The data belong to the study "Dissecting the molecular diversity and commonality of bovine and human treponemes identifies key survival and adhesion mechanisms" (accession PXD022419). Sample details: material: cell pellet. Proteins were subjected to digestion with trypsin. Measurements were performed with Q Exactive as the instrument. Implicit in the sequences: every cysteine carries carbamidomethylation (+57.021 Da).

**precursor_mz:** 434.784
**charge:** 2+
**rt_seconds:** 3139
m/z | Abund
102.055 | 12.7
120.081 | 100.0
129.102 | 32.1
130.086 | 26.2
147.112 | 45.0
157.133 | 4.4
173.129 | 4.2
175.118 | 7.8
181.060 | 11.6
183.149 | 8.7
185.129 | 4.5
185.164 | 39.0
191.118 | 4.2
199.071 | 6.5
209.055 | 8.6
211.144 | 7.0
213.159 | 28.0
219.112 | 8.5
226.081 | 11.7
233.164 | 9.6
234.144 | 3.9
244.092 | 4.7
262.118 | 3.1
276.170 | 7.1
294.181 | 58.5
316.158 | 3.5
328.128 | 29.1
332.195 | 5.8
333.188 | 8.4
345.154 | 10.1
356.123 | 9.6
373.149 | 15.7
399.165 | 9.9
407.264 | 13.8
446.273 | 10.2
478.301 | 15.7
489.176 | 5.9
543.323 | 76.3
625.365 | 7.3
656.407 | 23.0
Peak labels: 175.118 [y1], 333.188 [y3], 446.273 [y4], 543.323 [y5], 656.407 [y6], 213.159 [b2], 316.158 [y3-17], 185.164 [a2]
Interpretation: LVLPLTGR - 99%
Chemical formula: C40H73N11O10
Backbone bonds with an ion: 5 of 7
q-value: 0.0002
Precursor neutral mass: 867.553 Da
Residues whose order the peaks leave open: L1-V2, T6-G7